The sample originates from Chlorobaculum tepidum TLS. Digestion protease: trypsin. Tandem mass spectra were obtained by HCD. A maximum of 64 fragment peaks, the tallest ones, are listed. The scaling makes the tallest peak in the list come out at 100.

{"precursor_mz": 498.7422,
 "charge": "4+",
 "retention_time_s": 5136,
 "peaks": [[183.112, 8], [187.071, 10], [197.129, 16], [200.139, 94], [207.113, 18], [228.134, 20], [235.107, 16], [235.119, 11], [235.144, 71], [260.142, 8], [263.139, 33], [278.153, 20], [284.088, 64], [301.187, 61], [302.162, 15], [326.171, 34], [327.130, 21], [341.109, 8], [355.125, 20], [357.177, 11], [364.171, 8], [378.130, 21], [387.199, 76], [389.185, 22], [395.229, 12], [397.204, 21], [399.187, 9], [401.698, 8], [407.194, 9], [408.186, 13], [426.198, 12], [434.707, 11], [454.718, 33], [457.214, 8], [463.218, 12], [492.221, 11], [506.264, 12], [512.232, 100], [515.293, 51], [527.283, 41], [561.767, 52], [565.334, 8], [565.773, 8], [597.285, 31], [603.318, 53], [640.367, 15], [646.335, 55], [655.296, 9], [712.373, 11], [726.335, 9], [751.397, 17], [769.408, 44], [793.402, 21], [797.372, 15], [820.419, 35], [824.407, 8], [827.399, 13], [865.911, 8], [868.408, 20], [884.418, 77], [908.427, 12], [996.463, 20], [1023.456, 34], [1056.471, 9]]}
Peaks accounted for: 278.153 is y2 | 407.194 is y3 | 506.264 is y4 | 603.318 is y5 | 302.162 is y5²⁺ | 263.139 is b2 | 565.773 is b11²⁺ | 260.142 is y2-H2O | 389.185 is y3-H2O | 235.144 is a2
Suggested sequence: VYAGPEHPHAAQMPVEMK (prob. 0.90)
Monoisotopic mass: 1990.9393 Da
Precursor mass error: +0.2 ppm
Intensity explained: 15%
Cleavages seen: 6 of 17
From protein: Large ribosomal subunit protein uL13 (rplM, Q8KBK4)
Protein's organism: Chlorobaculum tepidum
Stretches of unproven order: V1-Y2, A3-A11, Q12-M13, M17-K18
Likely interfering peptide: NIELPEPGK [z=2] - 228.134 is b2 | 301.187 is y3 | 357.177 is b3 | 527.283 is y5 | 640.367 is y6 | 769.408 is y7